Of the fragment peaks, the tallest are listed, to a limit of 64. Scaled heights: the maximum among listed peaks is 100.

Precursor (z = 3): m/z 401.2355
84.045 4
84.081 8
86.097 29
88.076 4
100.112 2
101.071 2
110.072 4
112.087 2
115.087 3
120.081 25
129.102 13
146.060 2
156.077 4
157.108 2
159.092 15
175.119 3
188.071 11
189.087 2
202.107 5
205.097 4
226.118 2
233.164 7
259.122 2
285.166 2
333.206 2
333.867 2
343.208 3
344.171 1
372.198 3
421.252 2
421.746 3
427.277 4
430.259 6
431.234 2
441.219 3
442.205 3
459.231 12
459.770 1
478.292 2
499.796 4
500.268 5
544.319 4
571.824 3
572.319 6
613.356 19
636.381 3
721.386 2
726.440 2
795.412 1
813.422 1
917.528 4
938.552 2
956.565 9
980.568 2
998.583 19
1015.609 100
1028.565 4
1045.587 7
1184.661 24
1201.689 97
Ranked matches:
1. RQSSILRRW (99%)
Modified residues: none
Calculated monoisotopic mass: 1200.6840 Da
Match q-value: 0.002
Protein match: Pleckstrin homology domain-containing family B member 1 (PLEKHB1, Q9UF11)
Position in protein: 30-38
Stretches of unproven order: L6-R7
Fragment annotation: {"84.05": "immonium Q-NH3", "86.10": "immonium L/I", "101.07": "immonium Q", "112.09": "immonium R-NH3", "159.09": "immonium W", "205.10": "y1", "285.17": "b2", "344.17": "y2-NH3", "372.20": "b3", "421.25": "b7++", "431.23": "a4", "441.22": "b4-H2O", "442.21": "b4-NH3", "459.23": "b4", "500.27": "y3-NH3", "544.32": "a5", "572.32": "b5", "613.36": "y4-NH3", "726.44": "y5-NH3", "917.53": "y7", "980.57": "b8-NH3", "1028.57": "y8-NH3", "1045.59": "y8", "1201.69": "precursor"}

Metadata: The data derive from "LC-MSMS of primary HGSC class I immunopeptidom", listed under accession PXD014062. In terms of species, the sample is from Homo sapiens. Sample conditions: material: ovarian tumor tissue; clinical group: high-grade serous ovarian carcinoma; extract: MHC class I immunoprecipitated peptides (W6/32). Note that the peptides were measured with no protease digestion. Run on Q Exactive HF.